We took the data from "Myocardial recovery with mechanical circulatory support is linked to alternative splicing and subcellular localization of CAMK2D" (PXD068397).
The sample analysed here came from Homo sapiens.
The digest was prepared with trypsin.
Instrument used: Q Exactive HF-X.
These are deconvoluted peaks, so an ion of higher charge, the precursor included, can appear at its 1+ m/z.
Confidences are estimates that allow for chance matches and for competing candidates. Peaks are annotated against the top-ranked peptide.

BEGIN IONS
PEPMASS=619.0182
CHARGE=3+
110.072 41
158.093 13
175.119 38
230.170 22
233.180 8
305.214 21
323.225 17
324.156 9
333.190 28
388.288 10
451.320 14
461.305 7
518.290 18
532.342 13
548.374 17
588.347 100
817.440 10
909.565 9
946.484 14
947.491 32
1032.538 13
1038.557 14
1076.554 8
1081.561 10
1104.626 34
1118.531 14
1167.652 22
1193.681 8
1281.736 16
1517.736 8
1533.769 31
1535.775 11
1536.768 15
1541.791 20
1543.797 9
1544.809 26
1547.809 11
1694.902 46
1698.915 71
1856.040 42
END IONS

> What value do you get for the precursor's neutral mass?
That works out to 1854.033 Da: (m/z − 1.00728) × 3.

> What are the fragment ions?
y1 = 175.12, y3 = 333.19, y7 = 817.44, y8 = 946.48, y10 = 1118.53, b3 = 909.57, b5 = 1167.65, y1-17 = 158.09, cleaved tag = 305.21

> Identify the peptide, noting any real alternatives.
[TMTpro]-K[TMTpro]GDEEIIETGR (prob. 99%)

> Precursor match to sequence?
m/z calculated: 619.0187. Resulting error: -0.9 ppm.